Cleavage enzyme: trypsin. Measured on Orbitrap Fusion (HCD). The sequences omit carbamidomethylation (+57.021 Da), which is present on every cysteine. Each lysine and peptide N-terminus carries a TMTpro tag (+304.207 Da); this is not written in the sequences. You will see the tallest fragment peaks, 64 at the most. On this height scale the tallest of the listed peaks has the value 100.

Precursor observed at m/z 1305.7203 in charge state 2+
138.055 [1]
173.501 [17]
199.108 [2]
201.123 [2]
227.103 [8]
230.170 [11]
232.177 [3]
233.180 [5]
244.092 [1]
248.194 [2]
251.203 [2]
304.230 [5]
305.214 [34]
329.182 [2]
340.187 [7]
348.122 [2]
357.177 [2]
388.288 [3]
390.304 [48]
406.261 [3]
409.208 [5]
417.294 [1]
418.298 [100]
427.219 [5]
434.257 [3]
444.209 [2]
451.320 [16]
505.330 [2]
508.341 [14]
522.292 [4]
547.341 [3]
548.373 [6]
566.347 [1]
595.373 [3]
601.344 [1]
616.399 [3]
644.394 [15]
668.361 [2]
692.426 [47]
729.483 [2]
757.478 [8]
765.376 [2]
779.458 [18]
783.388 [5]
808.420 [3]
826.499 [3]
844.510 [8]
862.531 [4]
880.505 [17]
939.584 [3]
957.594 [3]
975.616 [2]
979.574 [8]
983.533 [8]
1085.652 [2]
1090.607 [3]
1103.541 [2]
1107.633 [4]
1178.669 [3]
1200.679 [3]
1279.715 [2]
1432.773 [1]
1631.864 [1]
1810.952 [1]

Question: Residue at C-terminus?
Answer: K = lysine.

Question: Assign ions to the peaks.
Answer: 451.32 [y1 +K]; 508.34 [y2 +G]; 595.37 [y3 +S]; 692.43 [y4 +P]; 779.46 [y5 +S]; 880.51 [y6 +T]; 979.57 [y7 +V]; 1107.63 [y8 +Q]; 1178.67 [y9 +A]; 1279.72 [y10 +T]; 418.30 [b1 +I]; 644.39 [b3 +PE]; 757.48 [b4 +I]; 844.51 [b5 +S]; 957.59 [b6 +I]; 1085.65 [b7 +Q]; 1200.68 [b8 +D]; 1432.77 [b10 +MT]; 1631.86 [b12 +AQ]; 1090.61 [y8-NH3]; 826.50 [b5-H2O]; 939.58 [b6-H2O]; 390.30 [a1]; 616.40 [a3]; 729.48 [a4]; 199.11 [int(PE-CO)]; 201.12 [int(IS)]; 227.10 [int(PE)]; 244.09 [int(QD)]; 329.18 [int(SIQ)]; 340.19 [int(PEI)]; 348.12 [int(DMT)]; 357.18 [int(IQD)]; 427.22 [int(PEIS)]; 444.21 [int(SIQD)]; 668.36 [int(PEISIQ)]; 305.21 [cleaved tag]

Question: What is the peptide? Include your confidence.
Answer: IPEISIQDMTAQVTSPSGK, very high

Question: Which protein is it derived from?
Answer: Filamin A (Flna, A0A8I5ZV49), residues 2166 to 2184.

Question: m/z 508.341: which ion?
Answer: The peak at m/z 508.341 is assigned to y2, which represents the last 2 residues (GK), charge 1+.

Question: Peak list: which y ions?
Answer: y1, y2, y3, y4, y5, y6, y7, y8, y9 and y10.